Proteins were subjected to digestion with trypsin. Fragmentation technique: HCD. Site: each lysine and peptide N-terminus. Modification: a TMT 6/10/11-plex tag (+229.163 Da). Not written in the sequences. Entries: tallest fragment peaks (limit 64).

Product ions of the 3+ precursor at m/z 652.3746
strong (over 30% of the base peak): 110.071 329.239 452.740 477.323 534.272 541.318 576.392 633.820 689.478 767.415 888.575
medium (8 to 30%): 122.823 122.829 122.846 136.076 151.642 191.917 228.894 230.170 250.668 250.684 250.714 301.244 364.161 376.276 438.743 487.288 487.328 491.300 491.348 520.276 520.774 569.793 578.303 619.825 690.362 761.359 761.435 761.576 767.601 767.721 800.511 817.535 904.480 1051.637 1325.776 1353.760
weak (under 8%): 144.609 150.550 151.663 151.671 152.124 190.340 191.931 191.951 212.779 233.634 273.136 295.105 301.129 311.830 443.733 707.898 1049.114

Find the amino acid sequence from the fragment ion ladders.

The precursor m/z of 652.3746 at charge 3+ translates to a neutral mass of 1954.102 Da.

Beginning at water plus a proton (19.018), read the y ions from the C-terminus:
y1 376.276: +357.258 = K(+229.16)
y2 477.323: +101.047 = T
y3 576.392: +99.069 = V
y4 689.478: +113.086 = L/I
y5 817.535: +128.057 = Q
y6 888.575: +71.040 = A
y7 1051.637: +163.062 = Y
From the last y ion to the whole peptide (MH+): 903.47 = unidentified residues

We read the b series from the N-terminus, starting from a proton (1.007):
b1 329.239: +328.232 = V with the terminal +229.16
b3 541.318: +212.079 = a gap, perhaps D + P
b5 767.415: +226.097 = a gap, perhaps E + P
b6 904.480: +137.065 = H

The steps fix V[212.079][226.097]HYAQLVTK, where a mass stands for residues that they leave open. Any L could be I.

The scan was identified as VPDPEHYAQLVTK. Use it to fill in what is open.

212.079 Da is PD, whose residues add up to 212.080.
226.097 Da is PE, whose residues add up to 226.095.
Peptide mass: 1954.093 Da (calculated).

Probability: 99%
Fragment annotation: 376.276 -> y1 | 477.323 -> y2 | 576.392 -> y3 | 689.478 -> y4 | 817.535 -> y5 | 888.575 -> y6 | 1051.637 -> y7 | 707.898 -> y10(2+) | 329.239 -> b1 | 541.318 -> b3 | 767.415 -> b5 | 904.480 -> b6 | 452.740 -> b6(2+) | 534.272 -> b7(2+) | 569.793 -> b8(2+) | 633.820 -> b9(2+) | 690.362 -> b10(2+) | 800.511 -> y5-NH3 | 443.733 -> b6-H2O(2+) | 301.244 -> a1 | 273.136 -> HY-CO internal | 301.129 -> HY internal | 364.161 -> PEH internal | 110.071 -> Imm-H | 136.076 -> Imm-Y | 230.170 -> cleaved tag